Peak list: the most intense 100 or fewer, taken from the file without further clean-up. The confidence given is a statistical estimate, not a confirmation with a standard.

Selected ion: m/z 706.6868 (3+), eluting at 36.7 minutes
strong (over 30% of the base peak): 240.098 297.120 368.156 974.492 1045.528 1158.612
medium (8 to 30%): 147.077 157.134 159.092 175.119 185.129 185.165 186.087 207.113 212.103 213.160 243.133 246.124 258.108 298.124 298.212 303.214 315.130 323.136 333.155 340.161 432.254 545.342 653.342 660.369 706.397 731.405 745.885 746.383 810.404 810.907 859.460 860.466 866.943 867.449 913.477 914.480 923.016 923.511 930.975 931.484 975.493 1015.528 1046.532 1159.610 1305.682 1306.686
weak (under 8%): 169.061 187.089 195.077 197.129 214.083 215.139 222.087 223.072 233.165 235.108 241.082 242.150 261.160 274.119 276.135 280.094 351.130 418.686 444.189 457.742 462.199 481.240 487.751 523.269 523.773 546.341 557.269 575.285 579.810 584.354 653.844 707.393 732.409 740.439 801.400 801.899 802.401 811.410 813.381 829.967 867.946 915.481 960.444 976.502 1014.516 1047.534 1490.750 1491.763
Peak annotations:
* 157.134 = internal AL-CO
* 175.119 = y1
* 185.129 = internal AL
* 186.087 = internal QG
* 187.089 = internal QG 13C
* 215.139 = internal LE-CO
* 233.165 = internal FL-CO
* 240.098 = b2-H2O
* 241.082 = b2-NH3
* 242.150 = internal GAL
* 243.133 = internal LE
* 258.108 = b2
* 261.160 = internal FL
* 276.135 = internal QF
* 297.120 = b3-H2O
* 298.124 = b3-H2O 13C
* 303.214 = y2
* 315.130 = b3
* 333.155 = internal GQF
* 368.156 = b4-H2O
* 432.254 = y3
* 462.199 = internal EGQF
* 481.240 = b5-H2O
* 487.751 = y8²⁺
* 523.269 = y9²⁺
* 523.773 = y9²⁺ 13C
* 545.342 = y4
* 546.341 = y4 13C
* 579.810 = y10²⁺
* 653.342 = y11²⁺
* 653.844 = y11²⁺ 13C
* 660.369 = y5
* 731.405 = y6
* 732.409 = y6 13C
* 745.885 = y13²⁺
* 746.383 = y13²⁺ 13C
* 801.400 = y14-H2O²⁺
* 801.899 = y14-H2O²⁺ 13C
* 802.401 = y14-H2O²⁺ 13C2
* 810.404 = y14²⁺
* 810.907 = y14²⁺ 13C
* 811.410 = y14²⁺ 13C2
* 813.381 = b8
* 859.460 = y7
* 860.466 = y7 13C
* 866.943 = y15²⁺
* 867.449 = y15²⁺ 13C
* 867.946 = y15²⁺ 13C2
* 930.975 = y17²⁺
* 931.484 = y17²⁺ 13C
* 960.444 = b9
* 974.492 = y8
* 975.493 = y8 13C
* 976.502 = y8 13C2
* 1045.528 = y9
* 1046.532 = y9 13C
* 1047.534 = y9 13C2
* 1158.612 = y10
* 1159.610 = y10 13C
* 1305.682 = y11
* 1306.686 = y11 13C
* 1490.750 = y13
* 1491.763 = y13 13C
Peptide matches:
1) EQGALEGQFLADQADIEKR (confidence 99%)
Share of listed intensity explained: 74%
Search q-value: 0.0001
Measured neutral mass: 2117.039 Da
Order not shown by the fragments: E1-Q2, G7-Q8

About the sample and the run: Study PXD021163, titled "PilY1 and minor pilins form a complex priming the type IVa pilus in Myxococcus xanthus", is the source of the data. Species sampled: Myxococcus xanthus DK 1622. Conditions of this sample: strain: DK1622 derivative. The sample was digested using trypsin. Instrument used: Q Exactive.